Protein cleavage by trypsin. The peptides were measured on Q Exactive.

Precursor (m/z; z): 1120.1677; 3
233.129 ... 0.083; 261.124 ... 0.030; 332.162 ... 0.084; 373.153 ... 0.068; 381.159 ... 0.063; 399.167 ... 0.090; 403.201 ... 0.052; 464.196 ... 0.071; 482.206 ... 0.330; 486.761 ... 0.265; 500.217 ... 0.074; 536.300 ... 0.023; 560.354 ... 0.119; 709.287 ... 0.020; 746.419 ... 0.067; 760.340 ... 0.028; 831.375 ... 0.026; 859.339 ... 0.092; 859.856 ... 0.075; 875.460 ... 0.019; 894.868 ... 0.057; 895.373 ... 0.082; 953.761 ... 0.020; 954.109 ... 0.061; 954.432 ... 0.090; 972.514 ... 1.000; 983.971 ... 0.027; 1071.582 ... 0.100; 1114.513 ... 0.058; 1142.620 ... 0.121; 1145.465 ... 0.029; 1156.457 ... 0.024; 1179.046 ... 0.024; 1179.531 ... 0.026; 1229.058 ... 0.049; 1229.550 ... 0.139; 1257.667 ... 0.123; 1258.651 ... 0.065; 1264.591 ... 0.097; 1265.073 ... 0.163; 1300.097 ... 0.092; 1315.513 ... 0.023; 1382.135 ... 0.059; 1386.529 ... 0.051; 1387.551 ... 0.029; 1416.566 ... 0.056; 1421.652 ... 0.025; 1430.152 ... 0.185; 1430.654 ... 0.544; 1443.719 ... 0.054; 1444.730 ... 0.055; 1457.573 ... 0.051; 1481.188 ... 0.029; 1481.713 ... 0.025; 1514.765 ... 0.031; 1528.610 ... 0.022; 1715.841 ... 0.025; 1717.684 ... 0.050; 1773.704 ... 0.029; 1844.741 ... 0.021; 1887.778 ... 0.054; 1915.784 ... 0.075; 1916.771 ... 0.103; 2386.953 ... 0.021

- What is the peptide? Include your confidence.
  [Gln->pyro-Glu]-QWTTPYAATEEMHDEAAWDAVPEADKVSAR [0.99]

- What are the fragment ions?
  233.129: internal PY-CO, 261.124: internal PY, 332.162: internal PYA, 373.153: internal AWD, 381.159: b3-H2O, 399.167: b3, 403.201: internal PYAA, 482.206: b4-H2O, 486.761: y9^2, 500.217: b4, 536.300: y10^2, 560.354: y5, 746.419: y7, 760.340: b6, 831.375: b7, 875.460: y8, 972.514: y9, 983.971: y18^2, 1071.582: y10, 1142.620: y11, 1229.058: y22^2, 1229.550: y22^2 iso1, 1300.097: y24^2, 1421.652: y26-NH3^2, 1430.152: y26^2, 1430.654: y26^2 iso1, 1443.719: y13, 1444.730: y13 iso1, 1514.765: y14, 1773.704: b15, 1844.741: b16, 1915.784: b17

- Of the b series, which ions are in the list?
  b3, b4, b6, b7, b15, b16 and b17.

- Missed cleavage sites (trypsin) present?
  Yes, 1: after K26.

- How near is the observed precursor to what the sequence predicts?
  Using the theoretical m/z of 1120.1701, one obtains an error of -2.1 ppm.